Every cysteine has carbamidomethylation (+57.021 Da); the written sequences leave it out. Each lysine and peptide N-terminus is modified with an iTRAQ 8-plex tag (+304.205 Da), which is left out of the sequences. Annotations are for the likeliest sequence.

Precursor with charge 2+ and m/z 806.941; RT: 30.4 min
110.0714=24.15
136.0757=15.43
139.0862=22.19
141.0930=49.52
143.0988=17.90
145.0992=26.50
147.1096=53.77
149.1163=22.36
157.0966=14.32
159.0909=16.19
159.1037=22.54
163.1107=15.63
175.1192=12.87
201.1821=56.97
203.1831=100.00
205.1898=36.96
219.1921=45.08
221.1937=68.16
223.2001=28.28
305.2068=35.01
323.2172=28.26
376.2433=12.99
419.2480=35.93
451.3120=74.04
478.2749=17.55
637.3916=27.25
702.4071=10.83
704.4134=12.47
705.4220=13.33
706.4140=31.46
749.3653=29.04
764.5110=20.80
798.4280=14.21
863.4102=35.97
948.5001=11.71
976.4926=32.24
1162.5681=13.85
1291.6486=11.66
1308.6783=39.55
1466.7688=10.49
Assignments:
* 159.0909 = immonium W
* 305.2068 = intact tag
* 419.2480 = b1+
* 451.3120 = y1+
* 637.3916 = y2+
* 749.3653 = b4+
* 798.4280 = p-NH3++
* 863.4102 = b5+
* 948.5001 = a6+
* 976.4926 = b6+
* 1162.5681 = b7+
Interpretation: NTNDNIWK, probability 99%
Share of listed intensity explained: 28%
Backbone bonds with an ion: 5 of 7
Neutral mass: 1611.867 Da
Specificity: one end was not made by the enzyme

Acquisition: Material from Penaeus vannamei was analysed. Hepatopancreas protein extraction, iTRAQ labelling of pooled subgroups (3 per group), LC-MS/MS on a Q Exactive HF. Experimental condition: material: hepatopancreas; treatment: white spot syndrome virus infection; time: 12 h post infection. Digestion enzyme: trypsin. Instrument | Q Exactive HF.